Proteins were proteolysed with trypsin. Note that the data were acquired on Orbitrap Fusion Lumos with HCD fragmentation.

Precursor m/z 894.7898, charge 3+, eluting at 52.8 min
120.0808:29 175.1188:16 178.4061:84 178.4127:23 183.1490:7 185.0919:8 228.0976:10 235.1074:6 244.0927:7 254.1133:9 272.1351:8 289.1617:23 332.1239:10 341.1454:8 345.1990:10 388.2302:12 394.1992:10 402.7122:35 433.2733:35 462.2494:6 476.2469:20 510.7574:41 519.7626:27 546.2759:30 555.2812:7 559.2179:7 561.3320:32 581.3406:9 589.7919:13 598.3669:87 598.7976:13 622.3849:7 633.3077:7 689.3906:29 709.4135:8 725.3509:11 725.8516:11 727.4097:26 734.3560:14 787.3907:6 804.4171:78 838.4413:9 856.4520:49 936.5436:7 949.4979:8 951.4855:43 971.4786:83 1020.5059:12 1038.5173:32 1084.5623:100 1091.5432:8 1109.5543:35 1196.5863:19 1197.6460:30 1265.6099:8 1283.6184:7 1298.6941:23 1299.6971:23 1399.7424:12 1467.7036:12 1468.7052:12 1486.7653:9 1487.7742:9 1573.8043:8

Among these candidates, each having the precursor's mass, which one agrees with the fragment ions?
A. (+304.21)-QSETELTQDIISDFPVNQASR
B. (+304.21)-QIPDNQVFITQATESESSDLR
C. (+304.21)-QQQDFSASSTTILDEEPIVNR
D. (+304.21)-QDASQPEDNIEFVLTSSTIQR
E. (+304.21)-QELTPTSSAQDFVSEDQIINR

C, i.e. (+304.21)-QQQDFSASSTTILDEEPIVNR. The matched b and y ions number 2 for A, 2 for B, 22 for C, 2 for D and 3 for E.

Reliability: secure
Assignments: [(120.0808, "imm F"), (175.1188, "y1"), (235.1074, "int(FS)"), (244.0927, "int(QD)"), (272.1351, "y2-NH3"), (289.1617, "y2"), (388.2302, "y3"), (433.2733, "b1"), (561.3320, "b2"), (581.3406, "y5-NH3"), (598.3669, "y5"), (689.3906, "b3"), (727.4097, "y6"), (787.3907, "b4-NH3"), (804.4171, "b4"), (838.4413, "y7-H2O"), (856.4520, "y7"), (951.4855, "b5"), (971.4786, "y8"), (1020.5059, "b6-H2O"), (1038.5173, "b6"), (1084.5623, "y9"), (1091.5432, "b7-H2O"), (1109.5543, "b7"), (1196.5863, "b8"), (1197.6460, "y10"), (1265.6099, "b9-H2O"), (1283.6184, "b9"), (1298.6941, "y11"), (1299.6971, "y11 M+1"), (1399.7424, "y12"), (1467.7036, "b11-H2O"), (1468.7052, "b11-H2O M+1"), (1486.7653, "y13"), (1487.7742, "y13 M+1"), (1573.8043, "y14")]